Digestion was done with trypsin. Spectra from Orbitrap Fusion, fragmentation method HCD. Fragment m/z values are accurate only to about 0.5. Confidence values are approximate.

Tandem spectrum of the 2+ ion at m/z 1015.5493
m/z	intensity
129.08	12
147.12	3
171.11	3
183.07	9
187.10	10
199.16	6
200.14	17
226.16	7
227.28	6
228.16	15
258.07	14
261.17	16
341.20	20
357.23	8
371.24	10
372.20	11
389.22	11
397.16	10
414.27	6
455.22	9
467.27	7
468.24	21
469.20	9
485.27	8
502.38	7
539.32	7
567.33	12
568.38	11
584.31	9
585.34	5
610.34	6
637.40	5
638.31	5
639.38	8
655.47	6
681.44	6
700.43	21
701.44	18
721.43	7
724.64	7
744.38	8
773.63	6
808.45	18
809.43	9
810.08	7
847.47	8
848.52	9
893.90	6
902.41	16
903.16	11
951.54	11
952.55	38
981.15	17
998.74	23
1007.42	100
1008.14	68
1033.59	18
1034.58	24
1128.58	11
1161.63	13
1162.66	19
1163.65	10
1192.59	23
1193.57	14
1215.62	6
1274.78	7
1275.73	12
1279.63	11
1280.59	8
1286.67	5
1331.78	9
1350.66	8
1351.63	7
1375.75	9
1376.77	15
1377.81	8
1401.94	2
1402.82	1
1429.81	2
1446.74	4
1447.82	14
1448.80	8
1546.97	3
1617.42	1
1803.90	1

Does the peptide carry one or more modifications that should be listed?
The answer is no.

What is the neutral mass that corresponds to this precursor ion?
From (m/z − 1.00728) × 2 we get 2029.084 Da.

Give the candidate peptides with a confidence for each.
QVGEAVATLKGEFPTLQNK (prob. 0.99)

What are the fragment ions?
p-NH3++: 1007.42
b5-NH3+: 468.24
y6+: 700.43
y9+: 1033.59
a2+: 200.14
y2+: 261.17
b2+: 228.16
y10+: 1161.63
b6-NH3+: 567.33
y1-H2O+: 129.08
y18++: 951.54
y3+: 389.22
y3-NH3+: 372.20
b4-NH3+: 397.16
y3-H2O+: 371.24
y12+: 1375.75
b6+: 584.31
y7+: 847.47
y11+: 1274.78
b5-H2O+: 467.27
y4+: 502.38
b4+: 414.27
y14++: 773.63
b7+: 655.47
b7-H2O+: 637.40
y13+: 1446.74
y1+: 147.12
y13-NH3+: 1429.81

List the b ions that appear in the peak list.
b2, b4, b6 and b7.

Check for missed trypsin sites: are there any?
Yes: after K10 (1 in all).

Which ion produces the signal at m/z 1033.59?
m/z 1033.59 = y9+; the last 9 residues (GEFPTLQNK), charge 1+.